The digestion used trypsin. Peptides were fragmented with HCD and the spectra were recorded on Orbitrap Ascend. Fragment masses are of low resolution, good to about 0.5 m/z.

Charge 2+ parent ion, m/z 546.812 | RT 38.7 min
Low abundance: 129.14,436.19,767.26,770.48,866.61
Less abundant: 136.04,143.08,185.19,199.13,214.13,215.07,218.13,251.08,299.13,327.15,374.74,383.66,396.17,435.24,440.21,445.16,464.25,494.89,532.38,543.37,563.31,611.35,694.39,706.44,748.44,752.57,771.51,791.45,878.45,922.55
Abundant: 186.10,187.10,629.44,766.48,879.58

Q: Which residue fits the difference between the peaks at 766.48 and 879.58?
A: The gap comes to 113.10. The residue that fits is leucine or isoleucine (L/I), residue mass 113.08.

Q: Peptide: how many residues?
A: It contains 9 residues.

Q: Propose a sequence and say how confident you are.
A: NVIHPFLSR[Label:13C(6)15N(4)]
Chance of being right: 99%

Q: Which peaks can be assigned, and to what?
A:
mz,ion
185.19,y1
186.10,a2
214.13,b2
299.13,a3
327.15,b3
374.74,y6-H2O^2
383.66,y6^2
440.21,y7^2
464.25,b4
532.38,y4
543.37,b5-H2O
611.35,y5-H2O
629.44,y5
748.44,y6-H2O
766.48,y6
879.58,y7

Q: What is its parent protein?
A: Valine--tRNA ligase (VARS1, P26640), residues 563 to 571.

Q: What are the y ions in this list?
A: y1, y4, y5, y6 and y7.

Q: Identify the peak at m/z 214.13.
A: Ion: b2. m/z: 214.13. Corresponds to the first 2 residues (NV), charge 1+.